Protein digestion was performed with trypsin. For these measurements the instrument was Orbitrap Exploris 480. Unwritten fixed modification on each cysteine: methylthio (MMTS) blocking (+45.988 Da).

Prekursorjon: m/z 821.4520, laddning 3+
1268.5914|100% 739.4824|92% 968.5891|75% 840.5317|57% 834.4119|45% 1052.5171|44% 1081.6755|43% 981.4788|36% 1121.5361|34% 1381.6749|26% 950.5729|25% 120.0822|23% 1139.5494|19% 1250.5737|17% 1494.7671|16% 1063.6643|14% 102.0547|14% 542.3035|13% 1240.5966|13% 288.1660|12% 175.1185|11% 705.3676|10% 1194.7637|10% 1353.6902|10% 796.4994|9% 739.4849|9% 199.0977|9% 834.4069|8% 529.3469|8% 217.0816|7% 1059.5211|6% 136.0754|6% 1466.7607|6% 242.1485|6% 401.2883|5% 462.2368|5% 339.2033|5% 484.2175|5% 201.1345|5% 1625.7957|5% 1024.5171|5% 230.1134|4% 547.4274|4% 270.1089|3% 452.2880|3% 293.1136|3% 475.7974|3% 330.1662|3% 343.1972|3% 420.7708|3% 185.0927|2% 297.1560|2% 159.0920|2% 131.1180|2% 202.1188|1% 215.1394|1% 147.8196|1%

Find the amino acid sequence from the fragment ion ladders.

Taking the precursor at m/z 821.4520 with its charge of 3+, we get a neutral mass of 2461.334 Da.

For the y series, read from the C-terminus and start from water plus a proton (19.018):
y1 175.1185: +156.1007 = R
y3 401.2883: +226.1698 = maybe L/I + L/I
y4 529.3469: +128.0586 = Q
y6 739.4824: +210.1355 = maybe L/I + P; order not shown
y7 840.5317: +101.0493 = T
y8 968.5891: +128.0574 = Q
y9 1081.6755: +113.0864 = L/I
y10 1194.7637: +113.0882 = L/I
Final y -> MH+: 1267.58 = residues left unassigned

b ladder from the N-terminus, baseline proton = 1.007:
b? 542.3035: +541.2962 = residues left unassigned
b? 705.3676: +163.0641 = Y
b? 834.4119: +129.0443 = E
b? 981.4788: +147.0669 = F
b? 1052.5171: +71.0383 = A
b? 1139.5494: +87.0323 = S
b? 1268.5914: +129.0420 = E
b? 1381.6749: +113.0835 = L/I
b? 1494.7671: +113.0922 = L/I

From these steps alone: [gap 541.2962]YEFASELLQT[gap 210.1355]Q[gap 226.1698]R. I and L are not distinguished.

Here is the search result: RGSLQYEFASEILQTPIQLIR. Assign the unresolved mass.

541.2962 Da is RGSLQ, whose residues add up to 541.297.
210.1355 Da is PI, whose residues add up to 210.137.
226.1698 Da is LI, whose residues add up to 226.168.
Peptide mass: 2461.333 Da (calculated).

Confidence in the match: high, 99%
Labelled peaks: 102.0547 (imm E), 120.0822 (imm F), 136.0754 (imm Y), 175.1185 (y1), 202.1188 (int QT-CO), 217.0816 (int SE), 230.1134 (int QT), 242.1485 (int LQ), 293.1136 (int YE), 330.1662 (int SEI), 339.2033 (int PIQ), 343.1972 (int LQT), 401.2883 (y3), 420.7708 (y7++), 452.2880 (int PIQL), 475.7974 (y8-H2O++), 529.3469 (y4), 542.3035 (b5), 705.3676 (b6), 739.4824 (y6), 834.4119 (b7), 840.5317 (y7), 950.5729 (y8-H2O), 968.5891 (y8), 981.4788 (b8), 1024.5171 (a9), 1052.5171 (b9), 1063.6643 (y9-H2O), 1081.6755 (y9), 1121.5361 (b10-H2O), 1139.5494 (b10), 1194.7637 (y10), 1240.5966 (a11), 1250.5737 (b11-H2O), 1268.5914 (b11), 1353.6902 (a12), 1381.6749 (b12), 1466.7607 (a13), 1494.7671 (b13)